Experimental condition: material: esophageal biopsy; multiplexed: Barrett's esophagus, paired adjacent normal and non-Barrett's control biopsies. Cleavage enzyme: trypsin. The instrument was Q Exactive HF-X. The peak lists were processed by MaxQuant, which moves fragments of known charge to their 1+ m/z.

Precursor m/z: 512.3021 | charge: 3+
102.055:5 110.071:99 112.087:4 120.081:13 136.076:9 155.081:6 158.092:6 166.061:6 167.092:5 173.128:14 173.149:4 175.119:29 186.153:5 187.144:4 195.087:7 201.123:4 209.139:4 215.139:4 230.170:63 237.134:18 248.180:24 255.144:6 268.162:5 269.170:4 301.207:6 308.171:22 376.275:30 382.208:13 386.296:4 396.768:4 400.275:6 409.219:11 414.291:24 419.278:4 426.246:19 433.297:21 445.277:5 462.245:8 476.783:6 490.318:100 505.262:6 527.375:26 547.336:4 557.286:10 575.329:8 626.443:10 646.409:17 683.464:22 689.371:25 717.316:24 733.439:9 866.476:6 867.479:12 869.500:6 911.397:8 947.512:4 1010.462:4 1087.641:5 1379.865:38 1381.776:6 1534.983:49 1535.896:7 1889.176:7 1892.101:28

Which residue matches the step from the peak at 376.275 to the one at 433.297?
The peaks are 57.022 apart, matching glycine (G) with residue mass 57.021.

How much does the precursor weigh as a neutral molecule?
1533.884 Da, obtained as 3 × (m/z − 1.00728).

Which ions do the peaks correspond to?
110.071 = imm(H) | 209.139 = a2 | 230.170 = cleaved tag | 237.134 = b2 | 308.171 = b3 | 376.275 = y1 | 382.208 = internal-PGLN | 433.297 = y2 | 462.245 = b5 | 490.318 = y3 | 547.336 = a6 | 575.329 = b6 | 646.409 = y5 | 689.371 = b7 | 733.439 = y6

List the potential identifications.
1. VHAPGLNLSGVGGK(tmt) 99%

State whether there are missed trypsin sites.
The peptide contains none.

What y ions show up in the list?
y1, y2, y3, y5 and y6.

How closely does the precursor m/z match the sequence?
The m/z calculates to 512.3016, so the error is +0.9 ppm.

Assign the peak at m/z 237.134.
m/z: 237.134 | Ion: b2 | Description: the first 2 residues (VH), charge 1+